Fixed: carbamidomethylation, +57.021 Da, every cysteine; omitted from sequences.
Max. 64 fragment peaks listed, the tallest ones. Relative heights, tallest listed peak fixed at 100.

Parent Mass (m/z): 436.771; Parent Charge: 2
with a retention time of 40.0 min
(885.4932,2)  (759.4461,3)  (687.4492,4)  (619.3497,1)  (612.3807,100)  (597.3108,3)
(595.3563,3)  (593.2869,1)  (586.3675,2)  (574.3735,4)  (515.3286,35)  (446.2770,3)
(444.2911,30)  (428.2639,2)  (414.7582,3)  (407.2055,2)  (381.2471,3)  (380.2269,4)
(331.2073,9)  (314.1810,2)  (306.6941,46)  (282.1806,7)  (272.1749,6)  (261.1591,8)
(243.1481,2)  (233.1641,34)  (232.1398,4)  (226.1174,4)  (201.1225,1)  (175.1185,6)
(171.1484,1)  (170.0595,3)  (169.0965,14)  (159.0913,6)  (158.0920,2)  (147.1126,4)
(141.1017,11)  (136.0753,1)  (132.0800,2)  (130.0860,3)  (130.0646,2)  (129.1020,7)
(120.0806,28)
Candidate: IFPALVGR
Confidence in the match: near certain, 99%
Elemental formula: C42H69N11O9
Theoretical neutral mass: 871.5280 Da
Intensity explained: 84%
Protein: Actin-related protein 2 (ACTR2, P61160)
Position in protein: 31-38
Precursor neutral mass: 871.527 Da
Residues whose order the peaks leave open: none
Peak annotations: 120.0806 (imm(F)) | 141.1017 (int(PA-CO)) | 158.0920 (y1-NH3) | 169.0965 (int(PA)) | 175.1185 (y1) | 232.1398 (y2) | 233.1641 (a2) | 243.1481 (b2-H2O) | 261.1591 (b2) | 282.1806 (int(PAL)) | 306.6941 (y6^2+) | 314.1810 (y3-NH3) | 331.2073 (y3) | 380.2269 (y7^2+) | 381.2471 (int(PALV)) | 444.2911 (y4) | 515.3286 (y5) | 595.3563 (y6-NH3) | 612.3807 (y6) | 759.4461 (y7)

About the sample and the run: The biological material was derived from Homo sapiens. The technique used to fragment the peptides was HCD.